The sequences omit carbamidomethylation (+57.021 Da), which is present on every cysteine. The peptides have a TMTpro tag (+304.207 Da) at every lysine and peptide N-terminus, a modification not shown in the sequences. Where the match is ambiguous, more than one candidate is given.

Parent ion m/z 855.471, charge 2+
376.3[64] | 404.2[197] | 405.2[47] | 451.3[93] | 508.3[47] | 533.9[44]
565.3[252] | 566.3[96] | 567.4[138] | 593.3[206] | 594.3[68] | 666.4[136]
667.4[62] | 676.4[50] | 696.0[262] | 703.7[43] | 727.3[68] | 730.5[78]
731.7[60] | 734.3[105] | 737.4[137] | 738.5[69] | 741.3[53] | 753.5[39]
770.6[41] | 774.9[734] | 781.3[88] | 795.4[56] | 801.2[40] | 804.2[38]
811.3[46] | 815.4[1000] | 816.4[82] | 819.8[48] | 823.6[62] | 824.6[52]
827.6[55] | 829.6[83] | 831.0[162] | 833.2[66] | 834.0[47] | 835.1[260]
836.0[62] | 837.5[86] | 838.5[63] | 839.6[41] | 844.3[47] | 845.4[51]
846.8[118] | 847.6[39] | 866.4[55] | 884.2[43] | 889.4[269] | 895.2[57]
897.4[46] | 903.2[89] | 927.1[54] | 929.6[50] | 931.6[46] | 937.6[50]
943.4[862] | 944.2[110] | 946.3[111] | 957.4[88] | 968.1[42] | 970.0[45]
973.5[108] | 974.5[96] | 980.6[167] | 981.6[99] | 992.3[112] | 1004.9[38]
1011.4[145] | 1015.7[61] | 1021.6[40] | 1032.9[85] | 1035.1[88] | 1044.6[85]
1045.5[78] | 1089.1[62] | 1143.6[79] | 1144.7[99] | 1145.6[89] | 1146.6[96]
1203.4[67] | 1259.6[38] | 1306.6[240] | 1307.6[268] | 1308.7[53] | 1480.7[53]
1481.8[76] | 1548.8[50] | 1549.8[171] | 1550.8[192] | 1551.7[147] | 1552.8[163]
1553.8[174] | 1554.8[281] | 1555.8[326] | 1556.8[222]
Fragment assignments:
ion	m/z
y1 +K	451.3
y2 +G	508.3
y3 +G	565.3
y4 +T	666.4
y5 +A	737.4
y6 +E	866.4
y7 +N	980.6
y8 +Y	1143.6
y9 +Y	1306.6
b1 +V	404.2
b2 +Y	567.4
b3 +Y	730.5
b4 +N	844.3
b5 +E	973.5
b6 +A	1044.6
b7 +T	1145.6
b9 +GG	1259.6
a1	376.3
b1 iso1	405.2
y3 iso1	566.3
y4 iso1	667.4
y5 iso1	738.5
y7 iso1	981.6
Leading candidate: VYYNEATGGK, probability 90%
Intensity explained: 20% | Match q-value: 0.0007 | Cleavage: one end was not made by the enzyme | Order taken from the database: none

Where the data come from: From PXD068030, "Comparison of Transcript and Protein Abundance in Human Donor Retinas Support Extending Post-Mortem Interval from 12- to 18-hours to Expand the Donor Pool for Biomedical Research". Sample source (organism): Homo sapiens. Recorded for this sample: material: retina (macular punch inferior to fovea); mixed in multiplex: post-mortem interval 12 h and 18 h, 7 donors; fraction: high pH fraction 25% acetonitrile. Protease: trypsin. These are CID spectra acquired on Orbitrap Eclipse. Low-resolution MS/MS; allow 0.5 m/z on fragment masses.